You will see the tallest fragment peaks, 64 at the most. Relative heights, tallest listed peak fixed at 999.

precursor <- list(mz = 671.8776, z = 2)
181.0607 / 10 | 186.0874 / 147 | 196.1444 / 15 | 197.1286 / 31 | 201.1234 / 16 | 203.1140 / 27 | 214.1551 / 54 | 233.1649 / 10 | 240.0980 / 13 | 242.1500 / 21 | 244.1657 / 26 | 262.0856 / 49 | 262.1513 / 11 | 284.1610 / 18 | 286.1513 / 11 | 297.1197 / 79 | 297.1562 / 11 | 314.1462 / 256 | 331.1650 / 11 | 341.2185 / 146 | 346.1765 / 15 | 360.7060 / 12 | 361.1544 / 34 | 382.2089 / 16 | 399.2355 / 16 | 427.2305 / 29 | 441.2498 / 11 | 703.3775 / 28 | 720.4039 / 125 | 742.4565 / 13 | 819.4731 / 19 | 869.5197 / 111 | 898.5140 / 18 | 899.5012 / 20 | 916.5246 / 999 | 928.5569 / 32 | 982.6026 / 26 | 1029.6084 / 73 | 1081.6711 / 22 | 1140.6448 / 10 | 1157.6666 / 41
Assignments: y2 +SR 262.1513, y6++ 360.7060, y7 +V 819.4731, y8 +P 916.5246, y9 +I 1029.6084, y10 +Q 1157.6666, b2 +GQ 186.0874, b3 +Q 314.1462, b4 +I 427.2305, b7 +PVP 720.4039, y8-H2O 898.5140, y8-NH3 899.5012, y10-NH3 1140.6448, b3-NH3 297.1197, b7-NH3 703.3775, a3 286.1513, a4 399.2355, internal-PV 197.1286, internal-IS 201.1234, internal-QI-CO 214.1551, internal-QI 242.1500, internal-PFT 346.1765, internal-PVPF 441.2498
Top candidate: GQQIPVPFTISR
Posterior probability: 0.99
Next best: -
Molecular formula: C61H99N17O17
Calculated monoisotopic mass: 1341.7405 Da
Error: +0.1 ppm
Bond coverage: 7 of 11
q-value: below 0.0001
Protein: SbsA Ig-like domain-containing protein (CT2013, Q8KAY5)
Measured neutral mass: 1341.741 Da

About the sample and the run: The sample analysed here came from Chlorobaculum tepidum TLS. For digestion, trypsin was used. Fragmentation used: HCD.